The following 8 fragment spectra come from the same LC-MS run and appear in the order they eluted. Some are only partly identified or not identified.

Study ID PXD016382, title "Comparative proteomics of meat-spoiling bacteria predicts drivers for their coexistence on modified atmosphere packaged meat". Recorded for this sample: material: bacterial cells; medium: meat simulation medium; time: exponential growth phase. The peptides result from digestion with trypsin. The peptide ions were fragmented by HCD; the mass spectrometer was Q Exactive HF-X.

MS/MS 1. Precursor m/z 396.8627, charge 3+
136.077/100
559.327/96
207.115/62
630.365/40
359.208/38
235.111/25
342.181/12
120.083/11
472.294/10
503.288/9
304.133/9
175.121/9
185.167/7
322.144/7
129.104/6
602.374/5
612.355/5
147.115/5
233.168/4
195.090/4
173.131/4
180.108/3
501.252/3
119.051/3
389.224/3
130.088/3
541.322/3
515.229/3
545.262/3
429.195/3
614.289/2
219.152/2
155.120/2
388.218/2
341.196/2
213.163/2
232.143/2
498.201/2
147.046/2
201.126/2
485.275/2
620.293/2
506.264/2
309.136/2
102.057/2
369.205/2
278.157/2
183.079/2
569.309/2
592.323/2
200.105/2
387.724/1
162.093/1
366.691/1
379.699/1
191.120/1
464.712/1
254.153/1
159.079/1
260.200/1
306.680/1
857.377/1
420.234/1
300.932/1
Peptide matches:
1. LFAGGENMHGR 0.85
PTMs: none
Bond coverage: 7 of 10
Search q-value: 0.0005
Annotated peaks: 102.057 E immonium; 120.083 F immonium; 175.121 y1; 232.143 y2; 233.168 a2; 369.205 y3; 389.224 b4; 429.195 y8^2; 464.712 y9^2; 614.289 y5; 857.377 y8

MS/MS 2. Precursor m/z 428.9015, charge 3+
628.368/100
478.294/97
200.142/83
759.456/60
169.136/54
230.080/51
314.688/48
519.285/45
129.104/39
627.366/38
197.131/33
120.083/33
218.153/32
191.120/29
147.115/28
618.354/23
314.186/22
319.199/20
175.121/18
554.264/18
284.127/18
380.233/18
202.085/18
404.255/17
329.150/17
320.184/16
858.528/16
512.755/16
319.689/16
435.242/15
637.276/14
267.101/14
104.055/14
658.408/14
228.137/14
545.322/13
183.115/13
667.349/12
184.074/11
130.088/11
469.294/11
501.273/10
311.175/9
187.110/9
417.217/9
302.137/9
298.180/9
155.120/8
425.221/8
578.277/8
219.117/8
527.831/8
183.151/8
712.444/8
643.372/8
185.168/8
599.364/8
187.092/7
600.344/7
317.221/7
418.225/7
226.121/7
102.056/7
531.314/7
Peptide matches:
1. ANKQ(-nh3)ELVDSVAK 0.60
2. AN(-nh3)KQELVDSVAK 0.15
The peaks do not settle the modification site.
Annotated peaks (top candidate): 102.056 E immonium; 129.104 y1-H2O; 130.088 y1-NH3; 147.115 y1; 200.142 y2-H2O; 218.153 y2; 314.186 b3; 317.221 y3; 404.255 y4; 425.221 b4; 501.273 y5-H2O; 519.285 y5; 554.264 b5; 600.344 y6-H2O; 618.354 y6; 667.349 b6

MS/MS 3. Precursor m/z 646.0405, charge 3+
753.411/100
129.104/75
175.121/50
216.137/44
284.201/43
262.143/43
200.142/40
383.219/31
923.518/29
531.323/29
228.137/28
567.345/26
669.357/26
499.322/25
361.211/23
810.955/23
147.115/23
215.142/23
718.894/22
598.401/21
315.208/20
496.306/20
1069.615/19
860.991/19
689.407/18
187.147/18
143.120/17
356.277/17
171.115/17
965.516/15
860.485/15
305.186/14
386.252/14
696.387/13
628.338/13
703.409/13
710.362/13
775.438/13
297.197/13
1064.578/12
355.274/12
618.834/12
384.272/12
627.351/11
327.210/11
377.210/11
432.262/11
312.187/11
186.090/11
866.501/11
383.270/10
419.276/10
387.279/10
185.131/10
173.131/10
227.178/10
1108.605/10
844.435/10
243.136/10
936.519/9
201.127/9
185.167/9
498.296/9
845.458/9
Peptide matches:
1. SKVALVTGAGQGIGEAIAHR isolated at M+1 0.99
PTMs: none
Bond coverage: 15 of 19
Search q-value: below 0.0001
Annotated peaks: 143.120 internal-VA-CO; 171.115 internal-VA; 173.131 internal-VT-CO; 175.121 y1; 185.131 internal-AL; 186.090 internal-GQ; 201.127 internal-VT; 216.137 b2; 228.137 internal-GIG; 284.201 internal-VAL; 297.197 b3-H2O; 315.208 b3; 377.210 y7^2; 383.219 y3; 383.270 internal-VALV; 496.306 y4; 567.345 y5; 598.401 b6; 618.834 y13^2; 669.357 y14^2; 696.387 y6; 718.894 y15^2; 753.411 y7; 775.438 y16^2; 810.955 y17^2; 860.485 y18^2; 860.991 y18^2 M+1; 866.501 y8; 923.518 y9; 1069.615 b12; 1108.605 y11

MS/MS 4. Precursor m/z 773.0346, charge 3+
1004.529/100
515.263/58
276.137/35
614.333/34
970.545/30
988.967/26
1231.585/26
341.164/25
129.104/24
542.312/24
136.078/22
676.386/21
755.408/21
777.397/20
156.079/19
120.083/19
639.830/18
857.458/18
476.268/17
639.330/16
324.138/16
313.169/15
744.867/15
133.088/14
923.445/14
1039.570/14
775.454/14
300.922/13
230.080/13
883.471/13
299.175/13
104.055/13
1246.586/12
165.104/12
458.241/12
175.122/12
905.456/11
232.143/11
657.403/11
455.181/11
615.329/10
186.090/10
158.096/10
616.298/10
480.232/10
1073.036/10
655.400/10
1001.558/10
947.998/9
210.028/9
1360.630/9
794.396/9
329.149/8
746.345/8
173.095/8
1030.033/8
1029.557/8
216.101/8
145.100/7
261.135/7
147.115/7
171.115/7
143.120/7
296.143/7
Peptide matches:
1. (+26)-QWMEEVKEPNDQYVGPEGR 0.70
Annotated peaks: 104.055 M immonium; 136.078 Y immonium; 158.096 y1-NH3; 175.122 y1; 232.143 y2; 313.169 a2; 324.138 b2-NH3; 341.164 b2; 455.181 b3-NH3; 458.241 y4; 515.263 y5; 614.333 y6; 616.298 y11^2; 744.867 y13^2; 777.397 y7; 794.396 y14^2; 905.456 y8; 923.445 y16^2; 988.967 y17^2; 1231.585 y11; 1360.630 y12

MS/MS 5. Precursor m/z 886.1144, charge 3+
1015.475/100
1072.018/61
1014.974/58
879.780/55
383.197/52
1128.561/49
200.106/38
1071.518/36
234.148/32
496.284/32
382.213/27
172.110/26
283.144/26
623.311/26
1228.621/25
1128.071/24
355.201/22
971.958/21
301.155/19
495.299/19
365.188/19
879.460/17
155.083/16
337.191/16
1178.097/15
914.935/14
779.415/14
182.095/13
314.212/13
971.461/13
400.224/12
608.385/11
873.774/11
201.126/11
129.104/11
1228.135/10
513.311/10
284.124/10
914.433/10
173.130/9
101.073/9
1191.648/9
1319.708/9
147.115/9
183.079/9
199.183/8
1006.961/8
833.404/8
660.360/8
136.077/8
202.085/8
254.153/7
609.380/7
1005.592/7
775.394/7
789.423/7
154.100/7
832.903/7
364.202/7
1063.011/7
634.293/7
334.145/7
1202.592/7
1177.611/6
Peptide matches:
1. QATVLISNYDDDQGELLRPYESK isolated at M+2 0.90
2. QATVLISN(deam)YDDDQGELLRPYESK isolated at M+1 0.10
A deamidated peptide is hard to tell from a heavier isotope of the unmodified one.
PTMs: none
Bond coverage: 16 of 22
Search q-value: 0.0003
Annotated peaks (top candidate): 101.073 a1; 129.104 y1-H2O; 136.077 Y immonium; 147.115 y1; 172.110 a2; 173.130 internal-TV-CO; 182.095 b2-H2O; 183.079 b2-NH3; 200.106 b2; 201.126 internal-TV; 202.085 internal-SN; 234.148 y2; 283.144 b3-H2O; 284.124 b3-NH3; 301.155 b3; 314.212 internal-TVL; 382.213 b4-H2O; 383.197 b4-NH3; 400.224 b4; 495.299 b5-H2O; 496.284 b5-NH3; 513.311 b5; 608.385 b6-H2O; 623.311 y5; 660.360 y11^2; 775.394 y13^2; 779.415 y6; 832.903 y14^2; 833.404 y14^2 M+1; 879.780 precursor-NH3^3; 914.433 y15^2; 914.935 y15^2 M+1; 971.461 y16^2; 971.958 y16^2 M+1; 1005.592 y8; 1014.974 y17^2; 1015.475 y17^2 M+1; 1063.011 y18-NH3^2; 1071.518 y18^2; 1072.018 y18^2 M+1; 1191.648 y10; 1202.592 b11-H2O; 1319.708 y11

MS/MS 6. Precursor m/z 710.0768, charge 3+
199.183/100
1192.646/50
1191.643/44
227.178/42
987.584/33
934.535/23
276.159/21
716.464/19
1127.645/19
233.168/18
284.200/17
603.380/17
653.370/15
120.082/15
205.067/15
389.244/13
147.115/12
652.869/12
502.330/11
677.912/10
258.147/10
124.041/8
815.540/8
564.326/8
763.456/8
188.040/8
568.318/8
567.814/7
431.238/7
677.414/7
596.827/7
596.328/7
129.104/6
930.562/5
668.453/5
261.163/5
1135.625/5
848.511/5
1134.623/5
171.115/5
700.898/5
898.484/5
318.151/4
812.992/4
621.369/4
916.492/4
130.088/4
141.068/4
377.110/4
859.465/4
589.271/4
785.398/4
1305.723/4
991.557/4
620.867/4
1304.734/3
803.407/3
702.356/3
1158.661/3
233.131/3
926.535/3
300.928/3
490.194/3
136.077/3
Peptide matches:
1. FLGDAVANPVRP(ox)FVAIIGGAK 0.15
2. FLGDAVANP(ox)VRPFVAIIGGAK 0.15
The peaks do not settle the modification site.
Annotated peaks (top candidate): 120.082 F immonium; 129.104 y1-H2O; 130.088 y1-NH3; 147.115 y1; 233.168 a2; 258.147 y3-NH3; 261.163 b2; 763.456 y15^2; 812.992 y16^2; 848.511 y17^2; 934.535 y19^2; 991.557 b20^2

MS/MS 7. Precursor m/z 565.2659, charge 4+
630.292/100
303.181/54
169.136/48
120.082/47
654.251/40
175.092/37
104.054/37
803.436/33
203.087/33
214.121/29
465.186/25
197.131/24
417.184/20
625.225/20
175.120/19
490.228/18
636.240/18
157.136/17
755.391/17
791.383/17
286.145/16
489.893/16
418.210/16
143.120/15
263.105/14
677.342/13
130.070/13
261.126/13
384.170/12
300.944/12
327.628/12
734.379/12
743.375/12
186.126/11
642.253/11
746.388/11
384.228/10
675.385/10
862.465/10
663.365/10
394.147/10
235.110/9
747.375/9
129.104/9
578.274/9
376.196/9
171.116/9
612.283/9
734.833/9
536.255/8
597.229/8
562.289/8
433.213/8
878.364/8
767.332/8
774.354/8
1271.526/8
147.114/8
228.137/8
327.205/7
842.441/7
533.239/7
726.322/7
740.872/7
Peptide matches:
1. MAVDFLNPVFNNELPDDQR with an aluminium ion in place of three protons (+23.958 Da); the site is not settled 0.90
Annotated peaks: 104.054 M immonium; 120.082 F immonium; 175.092 a2; 175.120 y1; 203.087 b2; 286.145 internal-AVD; 303.181 y2; 327.628 y5^2; 384.170 y6^2; 417.184 b4; 418.210 y3; 433.213 internal-AVDF; 636.240 y5-H2O; 654.251 y5; 677.342 b6; 767.332 y6; 774.354 b7-NH3; 791.383 b7; 878.364 y7-H2O; 1271.526 y10

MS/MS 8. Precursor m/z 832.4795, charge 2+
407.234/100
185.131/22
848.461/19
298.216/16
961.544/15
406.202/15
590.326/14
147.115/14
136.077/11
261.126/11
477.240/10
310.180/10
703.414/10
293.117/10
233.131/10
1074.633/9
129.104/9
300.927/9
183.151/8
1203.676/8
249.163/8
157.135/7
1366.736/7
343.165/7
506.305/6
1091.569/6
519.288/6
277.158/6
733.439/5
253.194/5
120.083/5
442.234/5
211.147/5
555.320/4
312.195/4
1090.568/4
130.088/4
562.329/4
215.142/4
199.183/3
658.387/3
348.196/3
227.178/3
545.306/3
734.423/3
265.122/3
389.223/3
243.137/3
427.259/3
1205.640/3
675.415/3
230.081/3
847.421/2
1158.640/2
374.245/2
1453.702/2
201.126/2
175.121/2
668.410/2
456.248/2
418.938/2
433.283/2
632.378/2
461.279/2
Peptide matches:
1. LAIYELLN(deam)NLVPYK 0.75
2. LAIYELLNN(deam)LVPYK 0.25
The peaks do not settle the modification site.
Annotated peaks (top candidate): 129.104 y1-H2O; 130.088 y1-NH3; 136.077 Y immonium; 147.115 y1; 157.135 a2; 185.131 b2; 199.183 internal-LL-CO; 215.142 internal-EL-CO; 227.178 internal-LL; 230.081 internal-N(deam)N; 233.131 internal-PY-CO; 243.137 internal-EL; 249.163 internal-IY-CO; 261.126 internal-PY; 265.122 internal-YE-CO; 277.158 internal-IY; 293.117 internal-YE; 298.216 b3; 310.180 y2; 343.165 internal-LN(deam)N; 348.196 internal-AIY; 389.223 y3-H2O; 406.202 internal-IYE; 407.234 y3; 433.283 a4; 442.234 internal-N(deam)NLV; 456.248 internal-LLN(deam)N; 461.279 b4; 477.240 internal-AIYE; 506.305 y4; 519.288 internal-IYEL; 562.329 a5; 590.326 b5; 675.415 a6; 703.414 b6; 733.439 y6; 848.461 y7; 961.544 y8; 1074.633 y9; 1203.676 y10; 1366.736 y11